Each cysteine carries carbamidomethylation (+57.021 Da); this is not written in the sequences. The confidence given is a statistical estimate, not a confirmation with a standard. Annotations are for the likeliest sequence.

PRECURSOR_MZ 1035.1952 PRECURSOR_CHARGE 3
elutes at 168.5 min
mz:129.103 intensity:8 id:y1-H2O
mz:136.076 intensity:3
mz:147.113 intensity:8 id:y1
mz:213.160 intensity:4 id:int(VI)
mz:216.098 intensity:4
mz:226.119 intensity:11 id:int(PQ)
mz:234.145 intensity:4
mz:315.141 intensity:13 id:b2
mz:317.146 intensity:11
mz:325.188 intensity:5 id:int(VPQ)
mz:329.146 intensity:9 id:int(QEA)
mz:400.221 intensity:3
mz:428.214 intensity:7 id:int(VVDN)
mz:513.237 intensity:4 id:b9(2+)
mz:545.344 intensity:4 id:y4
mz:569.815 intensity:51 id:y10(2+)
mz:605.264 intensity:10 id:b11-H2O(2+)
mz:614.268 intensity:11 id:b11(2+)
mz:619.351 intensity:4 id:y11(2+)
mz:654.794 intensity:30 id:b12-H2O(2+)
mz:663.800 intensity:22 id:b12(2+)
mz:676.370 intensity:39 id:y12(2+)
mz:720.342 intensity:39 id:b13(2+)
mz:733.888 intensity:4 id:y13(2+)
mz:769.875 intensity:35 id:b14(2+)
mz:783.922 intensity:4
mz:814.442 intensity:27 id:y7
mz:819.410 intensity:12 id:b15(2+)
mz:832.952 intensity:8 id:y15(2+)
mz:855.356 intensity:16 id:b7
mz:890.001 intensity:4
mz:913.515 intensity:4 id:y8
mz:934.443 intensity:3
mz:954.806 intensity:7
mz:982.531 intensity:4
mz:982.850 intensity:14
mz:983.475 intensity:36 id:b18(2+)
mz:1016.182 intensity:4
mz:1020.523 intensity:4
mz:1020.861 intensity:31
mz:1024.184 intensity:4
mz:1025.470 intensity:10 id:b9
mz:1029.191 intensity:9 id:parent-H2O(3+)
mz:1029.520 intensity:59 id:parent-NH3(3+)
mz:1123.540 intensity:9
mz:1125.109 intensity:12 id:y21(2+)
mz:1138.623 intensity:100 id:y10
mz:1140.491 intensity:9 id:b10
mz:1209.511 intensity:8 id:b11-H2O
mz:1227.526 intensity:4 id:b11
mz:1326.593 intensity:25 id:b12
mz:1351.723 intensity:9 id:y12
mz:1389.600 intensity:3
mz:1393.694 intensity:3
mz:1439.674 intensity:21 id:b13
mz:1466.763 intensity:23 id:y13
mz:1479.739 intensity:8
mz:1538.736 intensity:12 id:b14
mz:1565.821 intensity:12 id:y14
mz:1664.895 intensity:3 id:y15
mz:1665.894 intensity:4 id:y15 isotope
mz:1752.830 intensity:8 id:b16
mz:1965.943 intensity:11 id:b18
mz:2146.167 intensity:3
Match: (carb)-DRPQEADGIDSVIVVDNVPQVGPDRLEK (confidence 99%)
Mods: carbamylation on the N-terminus
Error: +1.8 ppm
Explained intensity: 85%
Bond coverage: 16 of 27
Protein: Eukaryotic translation initiation factor 3 subunit B (EIF3B, P55884)
Location: 175-202
Stretches of unproven order: D1-R2, P3-D7, G8-I9, P19-Q20, G22-D24, R25-E27

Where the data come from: The material is from Homo sapiens. The study asks how loss of mitochondrial DNA affects the whole cell by comparing rho0 cells with their parental osteosarcoma line 143B.TK-. Proteome, phosphoproteome and ubiquitinome were quantified by SILAC with label-swap replicates, so each run holds a mix of both cell lines. Targeted metabolomics by MRM was done alongside. Cleavage enzyme: trypsin. Tandem mass spectra were obtained by HCD.